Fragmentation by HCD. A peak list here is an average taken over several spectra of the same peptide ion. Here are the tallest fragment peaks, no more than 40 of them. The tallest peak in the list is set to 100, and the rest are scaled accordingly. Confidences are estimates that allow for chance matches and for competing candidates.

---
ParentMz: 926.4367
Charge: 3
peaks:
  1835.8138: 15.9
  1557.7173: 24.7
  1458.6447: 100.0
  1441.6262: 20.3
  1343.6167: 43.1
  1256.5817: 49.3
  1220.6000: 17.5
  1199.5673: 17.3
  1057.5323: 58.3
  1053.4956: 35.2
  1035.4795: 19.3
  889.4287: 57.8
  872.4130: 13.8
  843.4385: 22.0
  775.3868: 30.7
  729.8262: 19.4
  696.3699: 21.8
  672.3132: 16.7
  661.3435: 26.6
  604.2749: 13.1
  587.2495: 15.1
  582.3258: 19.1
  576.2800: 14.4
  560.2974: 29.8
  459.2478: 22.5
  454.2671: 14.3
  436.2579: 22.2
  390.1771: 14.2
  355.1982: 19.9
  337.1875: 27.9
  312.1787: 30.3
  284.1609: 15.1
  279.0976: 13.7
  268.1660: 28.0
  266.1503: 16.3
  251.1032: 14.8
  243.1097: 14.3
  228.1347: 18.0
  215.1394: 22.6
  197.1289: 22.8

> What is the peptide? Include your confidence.
APVSVQNFVDYVN(deam)SGFYNNTTFHR (high, 98%)

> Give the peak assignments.
197.1289 internal-PV, 228.1347 internal-VQ, 243.1097 internal-QN, 251.1032 internal-DY-CO, 266.1503 internal-PVS-H2O, 268.1660 b3+, 279.0976 internal-DY, 284.1609 internal-PVS, 312.1787 y2+, 337.1875 b4-H2O+, 355.1982 b4+, 390.1771 internal-QNF, 436.2579 b5-H2O+, 454.2671 b5+, 459.2478 y3+, 560.2974 y4+, 582.3258 b6+, 661.3435 y5+, 672.3132 y11++, 696.3699 b7+, 729.8262 y12++, 775.3868 y6+, 843.4385 b8+, 889.4287 y7+, 1057.5323 b10+, 1199.5673 y9+, 1220.6000 b11+, 1256.5817 y10+, 1343.6167 y11+, 1441.6262 y12-NH3+, 1458.6447 y12+, 1557.7173 y13+, 1835.8138 y15+

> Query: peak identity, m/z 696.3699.
m/z 696.3699 corresponds to b7+, i.e. the first 7 residues (APVSVQN), charge 1+.

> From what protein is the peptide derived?
Peptidyl-prolyl cis-trans isomerase A (ppiA, P0AFL3), residues 49 to 72.